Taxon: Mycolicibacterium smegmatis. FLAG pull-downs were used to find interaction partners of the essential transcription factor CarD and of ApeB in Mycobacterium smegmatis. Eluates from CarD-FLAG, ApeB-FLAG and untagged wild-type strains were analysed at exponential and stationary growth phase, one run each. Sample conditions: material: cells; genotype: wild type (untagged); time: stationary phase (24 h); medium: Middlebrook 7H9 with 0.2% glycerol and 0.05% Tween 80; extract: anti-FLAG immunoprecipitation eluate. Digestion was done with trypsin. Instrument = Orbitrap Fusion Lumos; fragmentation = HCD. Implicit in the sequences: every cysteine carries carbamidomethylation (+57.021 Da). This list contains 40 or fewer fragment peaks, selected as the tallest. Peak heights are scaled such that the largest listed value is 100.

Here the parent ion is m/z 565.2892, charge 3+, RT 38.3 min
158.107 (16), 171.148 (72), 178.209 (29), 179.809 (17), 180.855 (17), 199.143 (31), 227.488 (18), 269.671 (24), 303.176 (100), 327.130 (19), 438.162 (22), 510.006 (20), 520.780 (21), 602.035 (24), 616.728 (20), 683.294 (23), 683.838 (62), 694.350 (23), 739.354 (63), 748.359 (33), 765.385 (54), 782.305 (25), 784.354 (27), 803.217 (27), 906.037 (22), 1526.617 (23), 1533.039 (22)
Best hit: VVEPNDFKAYIDQR
P(correct): 90%
Alternatives: none found
Formula: C76H116N20O24
Calculated monoisotopic mass: 1692.8471 Da
Share of listed intensity explained: 59%
Cleavages seen: 6 of 13
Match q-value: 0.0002
Taxon: Mycolicibacterium smegmatis
Stretches of unproven order: P4-D6, F7-K8, Y10-D12, Q13-R14
Peak identities: 303.176 y2 | 171.148 a2 | 739.354 y12-H2O++ | 683.838 y11++ | 765.385 y6 | 748.359 y12++ | 199.143 b2 | 784.354 b7-NH3 | 694.350 y5 | 520.780 y8++ | 327.130 PND internal